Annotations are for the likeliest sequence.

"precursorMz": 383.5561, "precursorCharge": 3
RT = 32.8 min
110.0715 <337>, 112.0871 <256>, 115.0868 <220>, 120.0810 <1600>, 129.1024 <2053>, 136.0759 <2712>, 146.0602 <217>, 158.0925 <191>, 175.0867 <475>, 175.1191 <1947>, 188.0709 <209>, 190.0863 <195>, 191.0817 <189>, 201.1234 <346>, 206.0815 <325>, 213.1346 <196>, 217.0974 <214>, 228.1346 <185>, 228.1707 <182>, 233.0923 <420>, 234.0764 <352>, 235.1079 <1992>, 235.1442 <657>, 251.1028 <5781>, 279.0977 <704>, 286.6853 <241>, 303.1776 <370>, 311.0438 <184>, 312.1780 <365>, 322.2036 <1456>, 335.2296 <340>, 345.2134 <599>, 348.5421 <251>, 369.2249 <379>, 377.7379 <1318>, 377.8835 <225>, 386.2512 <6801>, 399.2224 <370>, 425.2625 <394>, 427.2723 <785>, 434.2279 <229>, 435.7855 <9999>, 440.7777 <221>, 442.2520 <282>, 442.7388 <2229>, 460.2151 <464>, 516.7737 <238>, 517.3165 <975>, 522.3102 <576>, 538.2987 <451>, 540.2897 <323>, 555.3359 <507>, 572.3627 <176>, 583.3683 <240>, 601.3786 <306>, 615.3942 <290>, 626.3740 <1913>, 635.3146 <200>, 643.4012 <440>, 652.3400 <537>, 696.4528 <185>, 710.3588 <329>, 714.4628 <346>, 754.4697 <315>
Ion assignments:
112.09: immonium R-NH3
136.08: immonium Y
158.09: y1-NH3
175.12: y1
228.17: int(VK)
251.10: a2
279.10: b2
286.69: y4++
303.18: y2
322.20: y5++
345.21: y8+++
377.74: y6-NH3++
377.88: p-NH3+++
386.25: y6++
427.27: y7-NH3++
435.79: y7++
442.25: y3-NH3
517.32: y8++
555.34: y4-NH3
572.36: y4
626.37: y5-NH3
643.40: y5
754.47: y6-NH3
Best hit: DYVKALRQR
Conf.: 0.99
Modified residues: none
Precursor error: +0.2 ppm
Share of listed intensity explained: 66%
Backbone bonds with an ion: 7 of 8
Protein: Ras-like protein family member 10A (RASL10A, Q92737)
Position in protein: 102-110
Protein's organism: Homo sapiens
Precursor neutral mass: 1147.646 Da
Order taken from the database: L6-R7

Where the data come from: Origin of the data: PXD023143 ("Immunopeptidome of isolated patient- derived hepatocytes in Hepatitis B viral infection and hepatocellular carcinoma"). The material is from Homo sapiens. Recorded for this sample: extract: HLA-I bound peptides (immunoprecipitation). Prep note: protease digestion skipped. How were the spectra acquired? On Orbitrap Fusion Lumos, using HCD.